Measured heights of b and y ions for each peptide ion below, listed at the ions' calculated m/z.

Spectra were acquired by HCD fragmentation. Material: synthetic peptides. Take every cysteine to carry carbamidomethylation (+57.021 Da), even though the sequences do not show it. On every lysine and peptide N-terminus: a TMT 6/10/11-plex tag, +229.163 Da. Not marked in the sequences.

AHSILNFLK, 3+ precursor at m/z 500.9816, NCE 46
219.637	71	b2++
263.153	48	b3++
301.207	66	b1
319.695	8	b4++
376.276	92	y1
433.258	1	b6++
438.266	99	b2
489.360	54	y2
525.298	100	b3
636.428	17	y3
638.382	16	b4
750.471	10	y4
751.466	10	b5
863.555	2	y5
865.509	2	b6

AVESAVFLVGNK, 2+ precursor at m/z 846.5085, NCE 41
301.207	92	b1
376.276	41	y1
400.276	47	b2
490.319	18	y2
529.318	61	b3
547.340	68	y3
616.350	66	b4
646.409	35	y4
687.387	100	b5
759.493	22	y5
786.456	85	b6
906.561	24	y6
933.524	53	b7
1005.629	7	y7
1046.608	21	b8
1076.667	4	y8
1145.677	6	b9
1163.699	4	y9
1202.698	3	b10
1292.741	3	y10
1391.810	2	y11

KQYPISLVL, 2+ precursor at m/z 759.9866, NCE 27
231.170	3	y2
544.847	14	b5++
587.428	1	b1
588.363	20	b6++
641.423	2	y6
644.905	62	b7++
694.439	100	b8++
715.487	1	b2
878.550	3	b3
1088.687	1	b5

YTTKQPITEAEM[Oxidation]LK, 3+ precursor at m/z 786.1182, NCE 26
376.276	18	y1
393.234	5	b1
476.797	5	b4++
489.360	5	y2
494.281	2	b2
540.826	25	b5++
589.353	2	b6++
636.395	5	y3
638.855	5	y9++
645.895	31	b7++
696.419	12	b8++
760.940	22	b9++
765.438	100	y4
796.458	17	b10++
836.475	7	y5
860.980	13	b11++
881.513	2	y11++
932.037	3	y12++
934.497	9	b12++
965.518	3	y6
982.561	4	y13++
991.039	5	b13++
1066.565	9	y7
1080.645	3	b5

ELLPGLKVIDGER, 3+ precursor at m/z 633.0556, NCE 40
175.119	48	y1
304.162	1	y2
359.213	43	b1
361.183	100	y3
472.297	54	b2
476.210	6	y4
523.314	3	y7++
579.856	3	y8++
585.381	52	b3
589.294	6	y5
605.402	25	b7++
608.367	2	y9++
654.936	12	b8++
656.893	35	y10++
682.434	1	b4
688.362	8	y6
711.478	4	b9++
713.435	9	y11++
739.455	9	b5
768.992	26	b10++
769.977	8	y12++
797.503	5	b11++
852.539	5	b6
862.024	9	b12++
1045.620	2	y7
1215.726	3	y9
1312.779	20	y10

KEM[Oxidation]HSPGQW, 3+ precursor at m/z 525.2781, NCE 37
205.097	28	y1
294.218	2	b1++
333.156	4	y2
358.739	20	b2++
390.177	1	y3
432.257	20	b3++
487.230	11	y4
500.786	64	b4++
544.302	100	b5++
574.262	2	y5
587.428	5	b1
592.829	4	b6++
621.339	39	b7++
685.369	17	b8++
716.471	8	b2
863.506	4	b3
1000.565	2	b4
1087.597	4	b5

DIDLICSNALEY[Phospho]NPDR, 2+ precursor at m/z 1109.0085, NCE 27
175.119	61	y1
345.197	35	b1
387.199	28	y3
458.281	25	b2
501.242	16	y4
573.308	100	b3
686.392	37	b4
744.271	27	y5
799.476	58	b5
873.314	14	y6
959.507	17	b6
986.398	12	y7
1046.539	12	b7
1057.435	13	y8
1160.582	9	b8
1171.478	7	y9
1231.619	11	b9
1258.510	9	y10
1344.703	12	b10
1418.541	22	y11
1473.746	11	b11
1531.625	11	y12
1644.709	23	y13
1759.736	5	y14
1830.818	6	b13
1872.820	7	y15

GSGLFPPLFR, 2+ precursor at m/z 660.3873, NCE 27
175.119	61	y1
287.192	15	b1
322.187	7	y2
374.224	16	b2
431.245	9	b3
532.324	5	y4
544.329	32	b4
629.377	41	y5
691.398	100	b5
776.445	12	y6
788.450	3	b6
889.529	3	y7
998.587	12	b8
1033.583	6	y9
1145.656	18	b9

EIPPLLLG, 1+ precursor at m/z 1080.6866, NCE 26
359.213	19	b1
472.297	88	b2
512.344	2	y5
569.350	14	b3
609.397	100	y6
722.481	6	y7
779.486	11	b5
892.570	14	b6
1005.655	4	b7

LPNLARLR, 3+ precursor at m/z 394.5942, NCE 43
175.119	32	y1
258.174	2	y4++
288.203	11	y2
314.716	3	y5++
343.254	100	b1
371.738	3	y6++
420.264	41	y7++
440.307	3	b2
444.304	1	y3
447.790	1	b6++
515.341	3	y4
554.350	20	b3
628.425	2	y5
667.434	2	b4
742.468	3	y6
839.521	3	y7

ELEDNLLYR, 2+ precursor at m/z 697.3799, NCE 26
175.119	46	y1
338.182	8	y2
359.213	36	b1
451.266	6	y3
472.297	9	b2
564.350	6	y4
601.339	18	b3
678.393	95	y5
716.366	100	b4
793.420	14	y6
830.409	33	b5
922.463	7	y7
943.493	48	b6
1035.547	27	y8
1056.578	37	b7
1219.641	24	b8